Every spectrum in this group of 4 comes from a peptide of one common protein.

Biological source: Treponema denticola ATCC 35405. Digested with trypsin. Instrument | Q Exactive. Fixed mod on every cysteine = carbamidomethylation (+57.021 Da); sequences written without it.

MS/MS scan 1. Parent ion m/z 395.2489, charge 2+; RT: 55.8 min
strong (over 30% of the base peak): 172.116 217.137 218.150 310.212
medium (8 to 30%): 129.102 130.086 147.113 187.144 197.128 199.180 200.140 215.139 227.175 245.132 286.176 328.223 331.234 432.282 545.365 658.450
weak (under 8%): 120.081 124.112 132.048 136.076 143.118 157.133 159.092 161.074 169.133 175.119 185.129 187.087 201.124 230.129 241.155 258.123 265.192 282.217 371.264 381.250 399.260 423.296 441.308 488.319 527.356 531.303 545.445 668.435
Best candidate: MLITLAK (confidence 0.99)
Fragment matches: y1 147.113 | y2 218.150 | y3 331.234 | y4 432.282 | y5 545.365 | y6 658.450 | b2 245.132 | y1-H2O 129.102 | y1-NH3 130.086 | y2-H2O 200.140 | y2-NH3 201.124 | y5-H2O 527.356 | a2 217.137 | int(LA-CO) 157.133 | int(LA) 185.129 | int(IT-CO) 187.144 | int(IT-H2O) 197.128 | int(LI-CO) 199.180 | int(IT) 215.139 | int(LI) 227.175 | int(TLA) 286.176 | int(LIT-H2O) 310.212 | int(LIT) 328.223 | int(ITLA) 399.260 | int(LITL) 441.308

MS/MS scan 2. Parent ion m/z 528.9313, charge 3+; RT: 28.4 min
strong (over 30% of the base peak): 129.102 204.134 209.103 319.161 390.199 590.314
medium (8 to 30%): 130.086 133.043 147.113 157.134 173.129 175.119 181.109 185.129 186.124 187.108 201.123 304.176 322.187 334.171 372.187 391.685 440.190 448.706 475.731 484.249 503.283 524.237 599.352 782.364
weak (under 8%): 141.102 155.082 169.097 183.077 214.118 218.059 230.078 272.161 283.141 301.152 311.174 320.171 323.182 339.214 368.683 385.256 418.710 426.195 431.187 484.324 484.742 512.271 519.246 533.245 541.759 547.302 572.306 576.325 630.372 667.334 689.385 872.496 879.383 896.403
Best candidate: HALKGCDNVSIADGK (confidence 0.99)
Fragment matches: y1 147.113 | y2 204.134 | y3 319.161 | y4 390.199 | y5 503.283 | y6 590.314 | y7 689.385 | b2 209.103 | b3 322.187 | b6 667.334 | b6++ 334.171 | b7 782.364 | b7++ 391.685 | b8 896.403 | b8++ 448.706 | b10++ 541.759 | y1-H2O 129.102 | y1-NH3 130.086 | y2-H2O 186.124 | y2-NH3 187.108 | y3-H2O 301.152 | y4-H2O 372.187 | y6-H2O 572.306 | b3-H2O 304.176 | b8-NH3 879.383 | b8-NH3++ 440.190 | b10-NH3++ 533.245 | a2 181.109 | int(AL-CO) 157.134 | int(SI-CO) 173.129 | int(AL) 185.129 | int(SI) 201.123 | int(NV) 214.118 | int(GC) 218.059 | int(DN) 230.078 | int(SIA) 272.161 | immonium C(cam) 133.043

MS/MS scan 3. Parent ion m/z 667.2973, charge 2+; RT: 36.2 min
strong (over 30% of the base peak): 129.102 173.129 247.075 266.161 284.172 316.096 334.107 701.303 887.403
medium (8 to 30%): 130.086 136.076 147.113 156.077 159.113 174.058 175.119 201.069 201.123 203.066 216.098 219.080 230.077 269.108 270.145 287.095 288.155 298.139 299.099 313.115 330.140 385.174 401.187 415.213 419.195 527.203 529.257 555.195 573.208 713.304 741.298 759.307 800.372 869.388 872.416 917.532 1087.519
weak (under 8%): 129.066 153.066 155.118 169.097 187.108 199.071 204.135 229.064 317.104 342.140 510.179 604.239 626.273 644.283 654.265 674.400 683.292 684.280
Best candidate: MDSISVGDNMHK (confidence 0.99)
Fragment matches: y1 147.113 | y2 284.172 | y3 415.213 | y4 529.257 | y5 644.283 | y6 701.303 | y7 800.372 | y8 887.403 | y10 1087.519 | b2 247.075 | b3 334.107 | y1-H2O 129.102 | y1-NH3 130.086 | y2-H2O 266.161 | y5-H2O 626.273 | y6-H2O 683.292 | y6-NH3 684.280 | y8-H2O 869.388 | b2-H2O 229.064 | b3-H2O 316.096 | a2 219.080 | int(SV-CO) 159.113 | int(SV-H2O) 169.097 | int(SI-CO) 173.129 | int(SV) 187.108 | int(SI) 201.123 | int(DS) 203.066 | int(DN) 230.077 | int(MH) 269.108 | int(SIS-H2O) 270.145 | int(SIS) 288.155

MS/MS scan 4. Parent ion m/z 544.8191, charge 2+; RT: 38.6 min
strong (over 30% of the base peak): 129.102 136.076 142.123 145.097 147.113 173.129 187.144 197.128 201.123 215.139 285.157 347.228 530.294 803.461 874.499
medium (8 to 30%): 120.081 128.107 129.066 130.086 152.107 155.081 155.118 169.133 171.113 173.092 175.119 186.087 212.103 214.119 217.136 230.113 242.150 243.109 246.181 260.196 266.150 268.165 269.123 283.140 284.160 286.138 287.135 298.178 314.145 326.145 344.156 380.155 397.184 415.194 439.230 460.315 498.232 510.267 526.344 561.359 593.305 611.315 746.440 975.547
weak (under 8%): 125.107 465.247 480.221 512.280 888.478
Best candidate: ITAGGQTLTVK (confidence 0.99)
Fragment matches: y1 147.113 | y2 246.181 | y3 347.228 | y4 460.315 | y5 561.359 | y7 746.440 | y8 803.461 | y9 874.499 | y10 975.547 | b2 215.139 | y1-H2O 129.102 | y1-NH3 130.086 | b2-H2O 197.128 | b3-H2O 268.165 | b6-H2O 510.267 | b7-H2O 611.315 | a2 187.144 | int(AGG) 186.087 | int(TAG-H2O) 212.103 | int(TAG) 230.113 | int(GGQ) 243.109 | int(GQT-H2O) 269.123 | int(GQT) 287.135 | int(AGGQ) 314.145 | int(GGQT) 344.156

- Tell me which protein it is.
  Lipoprotein (TDE_0626, Q73Q18).

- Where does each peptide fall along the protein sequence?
  MLITLAK (141-147), HALKGCDNVSIADGK (215-229), ITAGGQTLTVK (480-490), MDSISVGDNMHK (491-502).

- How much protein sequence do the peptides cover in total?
  The peptides cover 45 of the 504 residues, i.e. 9%.